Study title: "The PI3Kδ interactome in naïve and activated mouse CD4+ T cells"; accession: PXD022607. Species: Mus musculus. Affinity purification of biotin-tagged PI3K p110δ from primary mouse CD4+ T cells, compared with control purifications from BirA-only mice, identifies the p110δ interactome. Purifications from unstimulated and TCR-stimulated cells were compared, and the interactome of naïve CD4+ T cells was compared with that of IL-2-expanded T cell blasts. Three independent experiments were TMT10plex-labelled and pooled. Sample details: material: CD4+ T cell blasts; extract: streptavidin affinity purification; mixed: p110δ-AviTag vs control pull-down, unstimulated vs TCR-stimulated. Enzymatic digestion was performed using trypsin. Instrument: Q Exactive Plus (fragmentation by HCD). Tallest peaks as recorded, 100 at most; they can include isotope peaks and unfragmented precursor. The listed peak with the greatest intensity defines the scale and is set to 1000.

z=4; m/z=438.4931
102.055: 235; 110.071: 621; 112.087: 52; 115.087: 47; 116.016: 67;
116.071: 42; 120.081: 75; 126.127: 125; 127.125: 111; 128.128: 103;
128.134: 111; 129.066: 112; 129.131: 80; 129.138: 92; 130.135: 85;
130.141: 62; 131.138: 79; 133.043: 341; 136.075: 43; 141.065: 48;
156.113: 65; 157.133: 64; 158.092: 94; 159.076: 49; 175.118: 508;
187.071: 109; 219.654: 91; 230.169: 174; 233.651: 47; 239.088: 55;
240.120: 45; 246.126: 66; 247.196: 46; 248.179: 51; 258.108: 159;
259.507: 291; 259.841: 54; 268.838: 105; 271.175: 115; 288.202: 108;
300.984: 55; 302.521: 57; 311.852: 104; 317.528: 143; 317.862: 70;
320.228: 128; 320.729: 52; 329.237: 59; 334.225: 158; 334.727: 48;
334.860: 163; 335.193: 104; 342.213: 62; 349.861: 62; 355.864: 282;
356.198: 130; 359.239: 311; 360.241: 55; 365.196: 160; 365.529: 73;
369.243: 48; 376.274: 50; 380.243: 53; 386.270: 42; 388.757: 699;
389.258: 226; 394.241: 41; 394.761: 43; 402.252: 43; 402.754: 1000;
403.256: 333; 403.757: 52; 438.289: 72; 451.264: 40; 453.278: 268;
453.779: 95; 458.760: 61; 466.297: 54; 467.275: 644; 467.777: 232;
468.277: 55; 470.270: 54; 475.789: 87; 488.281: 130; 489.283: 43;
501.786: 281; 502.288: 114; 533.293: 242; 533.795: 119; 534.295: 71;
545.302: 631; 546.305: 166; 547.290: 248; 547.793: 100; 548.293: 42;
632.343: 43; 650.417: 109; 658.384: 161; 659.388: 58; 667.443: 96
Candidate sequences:
* [TMT6plex]-RPLAHEC[Carbamidomethyl]LGEALR	near certain, 99%
Theoretical neutral mass: 1749.9511 Da; Cleavages seen: 10 of 12; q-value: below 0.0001; Protein: Rho GTPase-activating protein 45 (Arhgap45, Q3TBD2); Residues: 146-158; Organism: Mus musculus; Observed mass: 1749.943 Da; Order taken from the database: P2-A4
Matched peaks: 402.754 [b5^2], 467.275 [b6^2], 545.302 [y5], 110.071 [imm(H)], 175.118 [y1], 133.043 [imm(C(cam))], 403.256 [b5^2 iso1], 359.239 [y3], 547.290 [b7^2], 102.055 [imm(E)], 467.777 [b6^2 iso1], 230.169 [whole tag], 546.305 [y5 iso1], 658.384 [y6], 365.196 [b7^3], 258.108 [int GEA], 334.225 [b4^2], 488.281 [y4], 126.127 [tag reporter], 271.175 [y2-NH3], 128.134 [tag reporter], 127.125 [tag reporter], 650.417 [b4-NH3], 187.071 [int GE], 288.202 [y2], 268.838 [b5^3], 311.852 [b6^3], 128.128 [tag reporter], 547.793 [b7^2 iso1], 667.443 [b4], 158.092 [y1-NH3], 129.138 [tag reporter], 130.135 [tag reporter], 129.131 [tag reporter], 131.138 [tag reporter], 365.529 [b7^3 iso1], 342.213 [y3-NH3], 130.141 [tag reporter], 458.760 [b6-NH3^2], 659.388 [y6 iso1], 468.277 [b6^2 iso2], 360.241 [y3 iso1], 470.270 [y4-H2O], 466.297 [b2-NH3], 403.757 [b5^2 iso2], 112.087 [imm(R-NH3)], 159.076 [int GE-CO], 334.727 [b4^2 iso1], 233.651 [b2-NH3^2], 632.343 [b9^2], 489.283 [y4 iso1], 386.270 [b1], 548.293 [b7^2 iso2], 394.241 [b5-NH3^2]